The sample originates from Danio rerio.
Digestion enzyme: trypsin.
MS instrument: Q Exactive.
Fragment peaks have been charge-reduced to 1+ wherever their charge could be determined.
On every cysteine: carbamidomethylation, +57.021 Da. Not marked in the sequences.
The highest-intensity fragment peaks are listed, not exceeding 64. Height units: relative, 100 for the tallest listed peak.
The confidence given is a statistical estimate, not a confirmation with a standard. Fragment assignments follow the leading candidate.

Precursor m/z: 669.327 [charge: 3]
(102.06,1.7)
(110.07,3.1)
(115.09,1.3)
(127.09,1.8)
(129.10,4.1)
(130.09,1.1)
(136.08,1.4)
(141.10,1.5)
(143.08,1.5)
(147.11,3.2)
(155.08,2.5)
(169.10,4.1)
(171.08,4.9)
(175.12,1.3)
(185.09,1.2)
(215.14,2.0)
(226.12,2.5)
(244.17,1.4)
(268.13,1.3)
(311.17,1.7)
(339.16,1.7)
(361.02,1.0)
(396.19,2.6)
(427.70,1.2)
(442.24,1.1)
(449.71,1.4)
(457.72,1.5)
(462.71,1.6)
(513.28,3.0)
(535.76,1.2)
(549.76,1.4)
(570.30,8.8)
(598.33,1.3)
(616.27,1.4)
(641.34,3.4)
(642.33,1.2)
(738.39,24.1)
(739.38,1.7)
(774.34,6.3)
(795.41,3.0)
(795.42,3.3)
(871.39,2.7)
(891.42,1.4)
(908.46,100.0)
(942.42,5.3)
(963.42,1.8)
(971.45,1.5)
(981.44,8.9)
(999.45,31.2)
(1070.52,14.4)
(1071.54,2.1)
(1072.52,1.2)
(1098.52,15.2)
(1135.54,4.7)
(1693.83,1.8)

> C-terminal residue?
R (arginine).

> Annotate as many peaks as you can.
175.12 = y(1) +R, 513.28 = y(5), 570.30 = y(6) +G, 641.34 = y(7) +A, 738.39 = y(8) +P, 795.41 = y(9) +G, 908.46 = y(10) +P[+15.9949], 616.27 = b(6), 774.34 = b(8) +TG, 871.39 = b(9) +P, 942.42 = b(10) +A, 999.45 = b(11) +G, 1098.52 = b(12) +V, 549.76 = b(12)^2, 891.42 = y(10)-NH3, 462.71 = b(10)-H2O^2, 981.44 = b(11)-H2O, 971.45 = a(11), 1070.52 = a(12), 127.09 = int. GP-CO, 141.10 = int. PA-CO, 143.08 = int. P[+15.9949]G-CO, 155.08 = int. GP, 169.10 = int. PA, 171.08 = int. P[+15.9949]G, 185.09 = int. PS, 226.12 = int. GPA, 268.13 = int. P[+15.9949]GP, 339.16 = int. P[+15.9949]GPA, 396.19 = int. P[+15.9949]GPAG, 102.06 = imm. E

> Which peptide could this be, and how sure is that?
TGDRGETGPAGVP[+15.9949]GPAGPSGPR
Confidence: 0.90

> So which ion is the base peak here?
At m/z 908.46: y(10), corresponding to the last 10 residues (PGPAGPSGPR), charge 1+.